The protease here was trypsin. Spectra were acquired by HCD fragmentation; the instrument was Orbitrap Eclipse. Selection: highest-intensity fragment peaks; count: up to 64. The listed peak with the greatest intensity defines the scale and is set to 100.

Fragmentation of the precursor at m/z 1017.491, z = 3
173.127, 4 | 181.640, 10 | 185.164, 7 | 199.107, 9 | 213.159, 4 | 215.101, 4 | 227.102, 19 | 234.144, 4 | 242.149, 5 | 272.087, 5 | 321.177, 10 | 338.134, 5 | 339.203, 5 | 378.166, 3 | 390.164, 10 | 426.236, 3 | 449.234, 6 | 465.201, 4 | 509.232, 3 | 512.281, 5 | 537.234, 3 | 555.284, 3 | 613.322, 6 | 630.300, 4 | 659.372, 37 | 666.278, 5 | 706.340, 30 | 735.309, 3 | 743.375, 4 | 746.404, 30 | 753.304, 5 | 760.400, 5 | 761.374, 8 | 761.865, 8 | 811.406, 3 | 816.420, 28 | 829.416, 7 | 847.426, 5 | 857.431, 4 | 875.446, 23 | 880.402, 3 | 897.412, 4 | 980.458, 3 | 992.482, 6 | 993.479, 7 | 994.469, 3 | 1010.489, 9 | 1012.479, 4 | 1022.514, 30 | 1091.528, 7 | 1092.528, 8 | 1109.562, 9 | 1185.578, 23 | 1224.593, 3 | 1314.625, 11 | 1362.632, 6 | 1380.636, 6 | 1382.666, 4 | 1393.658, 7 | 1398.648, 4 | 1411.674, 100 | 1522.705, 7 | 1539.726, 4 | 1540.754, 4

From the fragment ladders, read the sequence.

The precursor has m/z 1017.491 and charge 3+, which gives a neutral mass of 3049.451 Da.

y ions read from the C-terminal end; the starting point is water plus a proton (19.018):
y2 234.144: +215.126 = a gap consistent with K + S
y3 321.177: +87.033 = S
y4 449.234: +128.057 = Q
y6 659.372: +210.138 = a gap consistent with L/I + P
y7 746.404: +87.032 = S
y8 875.446: +129.042 = E
y9 1022.514: +147.068 = F
y10 1185.578: +163.064 = Y
y11 1314.625: +129.047 = E
y12 1411.674: +97.049 = P
y13 1539.726: +128.052 = Q
How far from the last y ion to MH+? 1510.73 = a gap (residues unknown)

We read the b series from the N-terminus, starting from a proton (1.007):
b2 213.159: +212.152 = a gap consistent with L/I + V
b? 512.281: +299.122 = a gap (residues unknown)
b? 613.322: +101.041 = T
b? 760.400: +147.078 = F
b? 847.426: +87.026 = S
b? 1010.489: +163.063 = Y
b? 1109.562: +99.073 = V
b? 1224.593: +115.031 = D
b? 1398.648: +174.055 = maybe S + S

Joining the ladders at b 1398.648 and y 1539.726: 113.09 = L/I

Sequence with mass gaps: <212.152><299.122>TFSYVD<174.055>LQPEYFES<210.138>QS<215.126>. L = Leu or Ile.

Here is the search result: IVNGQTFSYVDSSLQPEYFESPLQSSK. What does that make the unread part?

IV weighs 212.152, for the gap of 212.152.
NGQ weighs 299.123, for the gap of 299.122.
SS weighs 174.064, for the gap of 174.055.
PL weighs 210.137, for the gap of 210.138.
SK weighs 215.127, for the gap of 215.126.
Its calculated mass is 3049.456 Da, and the precursor gives 3049.451.

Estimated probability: 0.99
Assigned peaks:
- a2, 185.164
- internal PE-CO, 199.107
- b2, 213.159
- internal VD, 215.101
- internal PE, 227.102
- y2, 234.144
- internal LQ, 242.149
- y3, 321.177
- internal LQP, 339.203
- internal YVD, 378.166
- internal PEY, 390.164
- internal SLQP, 426.236
- y4, 449.234
- internal SYVD, 465.201
- b5, 512.281
- internal PEYF, 537.234
- b6, 613.322
- y6, 659.372
- internal PEYFE, 666.278
- y12 2+, 706.340
- b7-NH3, 743.375
- y7, 746.404
- internal PEYFES, 753.304
- b7, 760.400
- y13-H2O 2+, 761.374
- y13-NH3 2+, 761.865
- b8-H2O, 829.416
- b8, 847.426
- y8-H2O, 857.431
- y8, 875.446
- b9-H2O, 992.482
- b9-NH3, 993.479
- b9, 1010.489
- y18-NH3 2+, 1012.479
- y9, 1022.514
- b10-NH3, 1092.528
- b10, 1109.562
- y10, 1185.578
- b11, 1224.593
- y11, 1314.625
- y24 2+, 1362.632
- b13-H2O, 1380.636
- y12-H2O, 1393.658
- b13, 1398.648
- y12, 1411.674
- y13-NH3, 1522.705
- y13, 1539.726